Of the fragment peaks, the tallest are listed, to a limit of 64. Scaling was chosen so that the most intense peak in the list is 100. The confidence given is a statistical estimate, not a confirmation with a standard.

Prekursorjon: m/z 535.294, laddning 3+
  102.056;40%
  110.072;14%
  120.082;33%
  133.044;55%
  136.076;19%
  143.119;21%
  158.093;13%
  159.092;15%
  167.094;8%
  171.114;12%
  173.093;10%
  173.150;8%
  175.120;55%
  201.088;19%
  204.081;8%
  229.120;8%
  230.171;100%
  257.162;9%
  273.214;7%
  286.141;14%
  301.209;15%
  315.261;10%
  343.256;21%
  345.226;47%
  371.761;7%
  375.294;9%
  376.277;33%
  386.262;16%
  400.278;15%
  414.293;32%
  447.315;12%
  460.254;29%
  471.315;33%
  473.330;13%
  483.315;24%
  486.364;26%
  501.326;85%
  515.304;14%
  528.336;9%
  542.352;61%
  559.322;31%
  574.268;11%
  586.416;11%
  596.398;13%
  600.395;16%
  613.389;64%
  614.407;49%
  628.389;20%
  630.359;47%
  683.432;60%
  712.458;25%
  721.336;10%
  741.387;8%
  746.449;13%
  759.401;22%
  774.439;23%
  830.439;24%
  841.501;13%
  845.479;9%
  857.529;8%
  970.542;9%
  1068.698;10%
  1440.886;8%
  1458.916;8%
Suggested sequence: (tmt)-LASLC(cam)AEAVDAVR
Match confidence: confident, 99%
Molecular formula: C65[13C]4H119N18[15N]O22S | Theoretical neutral mass: 1602.8602 Da | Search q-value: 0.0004 | Stretches of unproven order: A11-V12
Assigned peaks:
- 175.120: y1
- 345.226: y3
- 460.254: y4
- 559.322: y5
- 630.359: y6
- 759.401: y7
- 830.439: y8
- 343.256: b1
- 414.293: b2
- 501.326: b3
- 614.407: b4
- 774.439: b5
- 845.479: b6
- 158.093: y1-NH3
- 257.162: y2-NH3
- 741.387: y7-H2O
- 483.315: b3-H2O
- 596.398: b4-H2O
- 315.261: a1
- 473.330: a3
- 586.416: a4
- 746.449: a5
- 286.141: internal AVD
- 102.056: immonium E
- 133.044: immonium C(cam)
- 230.171: whole tag

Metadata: Sample: Cupriavidus necator H16. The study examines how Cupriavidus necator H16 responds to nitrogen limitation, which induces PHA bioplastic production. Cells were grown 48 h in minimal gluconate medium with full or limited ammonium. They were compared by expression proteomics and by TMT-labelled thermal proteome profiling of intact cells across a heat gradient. Recorded for this sample: strain: H16; material: cells. Digestion enzyme: trypsin. Which instrument? Q Exactive. Note that fragments of known charge are reported as if singly charged.